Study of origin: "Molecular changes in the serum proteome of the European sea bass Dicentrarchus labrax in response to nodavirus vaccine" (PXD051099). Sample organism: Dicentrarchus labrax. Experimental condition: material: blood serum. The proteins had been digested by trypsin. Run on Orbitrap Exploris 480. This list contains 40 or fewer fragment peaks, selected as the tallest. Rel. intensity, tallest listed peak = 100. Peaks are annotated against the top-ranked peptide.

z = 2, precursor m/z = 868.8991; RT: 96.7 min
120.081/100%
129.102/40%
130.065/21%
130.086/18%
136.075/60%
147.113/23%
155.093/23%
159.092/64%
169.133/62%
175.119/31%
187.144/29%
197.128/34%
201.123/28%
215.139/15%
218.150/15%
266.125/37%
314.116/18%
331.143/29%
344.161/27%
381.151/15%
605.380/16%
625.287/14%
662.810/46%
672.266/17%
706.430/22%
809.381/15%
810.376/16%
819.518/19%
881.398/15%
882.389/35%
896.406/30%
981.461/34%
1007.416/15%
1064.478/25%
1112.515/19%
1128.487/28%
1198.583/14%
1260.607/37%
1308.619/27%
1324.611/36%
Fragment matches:
y1 +K: 147.113
y2 +A: 218.150
y5 +YDE: 625.287
y7 +EQ: 882.389
y8 +V: 981.461
y9 +M[Oxidation]: 1128.487
y11 +PV: 1324.611
y11++: 662.810
b3 +C[Pyro-carbamidomethyl]GL: 314.116
b10: 1112.515
y1-H2O: 129.102
y1-NH3: 130.086
y2-NH3: 201.123
y11-CH4SO: 1260.607
immonium Y: 136.075
First choice: C[Pyro-carbamidomethyl]GLVPVM[Oxidation]VEQYDEAK [70%]
Neutral mass: 1735.784 Da